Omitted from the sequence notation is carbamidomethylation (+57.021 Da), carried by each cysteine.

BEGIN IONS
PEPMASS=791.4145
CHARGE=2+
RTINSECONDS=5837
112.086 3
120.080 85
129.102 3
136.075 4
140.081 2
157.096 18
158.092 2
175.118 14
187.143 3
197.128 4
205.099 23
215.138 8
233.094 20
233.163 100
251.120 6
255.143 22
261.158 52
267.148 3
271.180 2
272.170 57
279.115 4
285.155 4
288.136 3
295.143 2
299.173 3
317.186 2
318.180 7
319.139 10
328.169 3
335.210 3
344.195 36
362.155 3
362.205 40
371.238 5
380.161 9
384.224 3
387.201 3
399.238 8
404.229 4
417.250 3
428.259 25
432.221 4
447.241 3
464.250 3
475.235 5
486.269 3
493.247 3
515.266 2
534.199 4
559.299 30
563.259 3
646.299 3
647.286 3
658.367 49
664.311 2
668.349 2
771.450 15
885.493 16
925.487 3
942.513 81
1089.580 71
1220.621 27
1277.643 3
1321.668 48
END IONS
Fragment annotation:
175.118: y1 +R
272.170: y2 +P
371.238: y3 +V
428.259: y4 +G
559.299: y5 +M
658.367: y6 +V
771.450: y7 +I
885.493: y8 +N
942.513: y9 +G
1089.580: y10 +F
1220.621: y11 +M
1321.668: y12 +T
261.158: b2 +FI
362.205: b3 +T
493.247: b4 +M
158.092: y1-NH3
255.143: y2-NH3
925.487: y9-NH3
344.195: b3-H2O
475.235: b4-H2O
233.163: a2
129.102: int(GV-CO)
157.096: int(GV)
187.143: int(IT-CO)
197.128: int(VP)
205.099: int(TM-CO)
215.138: int(IT)
233.094: int(TM)
251.120: int(MF-CO)
279.115: int(MF)
285.155: int(GNI)
288.136: int(VMG)
319.139: int(FGN)
380.161: int(TMF)
384.224: int(GNIV)
387.201: int(VMGV)
432.221: int(FGNI)
112.086: imm. R-NH3
120.080: imm. F
Interpretation: FITMFGNIVMGVPR - very strong
Share of listed intensity explained: 92% | Backbone bonds with an ion: 12 of 13 | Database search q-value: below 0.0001 | Protein match: Pyruvate, phosphate dikinase (ppdK, A0A0K2GF53) | Protein positions: 141-154 | Protein's organism: Nitrospira moscoviensis | Stretches of unproven order: F1-I2

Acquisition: The sample was taken from Nitrospira moscoviensis. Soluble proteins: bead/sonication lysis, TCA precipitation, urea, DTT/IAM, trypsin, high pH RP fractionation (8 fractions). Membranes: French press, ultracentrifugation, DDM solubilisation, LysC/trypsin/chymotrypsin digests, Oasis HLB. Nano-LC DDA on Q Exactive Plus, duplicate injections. The sample: run type: fraction series; strain: M-1; genome: NZ_CP011801.1; material: cells; medium: NOB mineral salts medium with nitrite; setting: membrane bioreactor, steady state; extract: soluble protein fraction, high pH reversed-phase fractionated; fraction: high pH fraction 8. Digest: trypsin.